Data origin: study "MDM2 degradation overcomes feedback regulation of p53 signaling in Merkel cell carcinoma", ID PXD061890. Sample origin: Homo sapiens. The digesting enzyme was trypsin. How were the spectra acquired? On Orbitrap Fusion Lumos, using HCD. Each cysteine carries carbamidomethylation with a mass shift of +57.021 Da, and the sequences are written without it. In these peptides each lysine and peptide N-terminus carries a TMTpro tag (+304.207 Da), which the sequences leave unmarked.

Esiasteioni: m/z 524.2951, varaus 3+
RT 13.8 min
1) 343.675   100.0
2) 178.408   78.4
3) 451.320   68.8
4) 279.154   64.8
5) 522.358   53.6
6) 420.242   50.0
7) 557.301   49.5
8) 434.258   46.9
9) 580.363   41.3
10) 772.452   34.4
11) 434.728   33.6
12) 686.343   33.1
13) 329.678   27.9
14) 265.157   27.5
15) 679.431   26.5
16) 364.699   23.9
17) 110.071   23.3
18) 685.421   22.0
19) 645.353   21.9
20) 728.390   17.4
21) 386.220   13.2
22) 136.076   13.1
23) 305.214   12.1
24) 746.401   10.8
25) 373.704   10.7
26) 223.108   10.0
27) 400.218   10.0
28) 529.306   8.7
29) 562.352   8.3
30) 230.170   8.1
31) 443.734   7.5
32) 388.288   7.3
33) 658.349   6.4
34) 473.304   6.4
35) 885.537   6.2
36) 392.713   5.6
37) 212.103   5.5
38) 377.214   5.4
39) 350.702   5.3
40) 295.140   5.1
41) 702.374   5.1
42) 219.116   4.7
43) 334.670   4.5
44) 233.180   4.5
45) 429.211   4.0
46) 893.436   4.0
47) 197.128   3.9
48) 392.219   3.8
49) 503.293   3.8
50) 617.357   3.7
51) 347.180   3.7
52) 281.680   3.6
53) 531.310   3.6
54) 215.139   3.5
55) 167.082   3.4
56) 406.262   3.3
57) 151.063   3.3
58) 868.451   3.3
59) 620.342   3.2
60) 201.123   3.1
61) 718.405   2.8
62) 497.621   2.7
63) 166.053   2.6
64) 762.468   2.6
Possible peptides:
#1 DHEISYAK - 0.99
Modifications: only the fixed ones; Chemical formula: C58[13C]14H113N13[15N]4O21; Monoisotopic mass: 1569.8648 Da; Share of listed intensity explained: 55%; Bond coverage: 7 of 7; From protein: E3 ubiquitin-protein ligase UBR4 (UBR4, Q5T4S7); Protein's organism: Homo sapiens; Observed mass: 1569.863 Da; Residues the ladder does not order: none
Fragment matches: 110.071: imm(H) | 136.076: imm(Y) | 201.123: internal IS | 279.154: b2(2+) | 305.214: intact tag | 334.670: b3-H2O(2+) | 343.675: b3(2+) | 400.218: b4(2+) | 420.242: b1 | 434.728: b5-H2O(2+) | 443.734: b5(2+) | 451.320: y1 | 522.358: y2 | 529.306: a2 | 557.301: b2 | 658.349: a3 | 685.421: y3 | 686.343: b3 | 772.452: y4 | 868.451: b5-H2O | 885.537: y5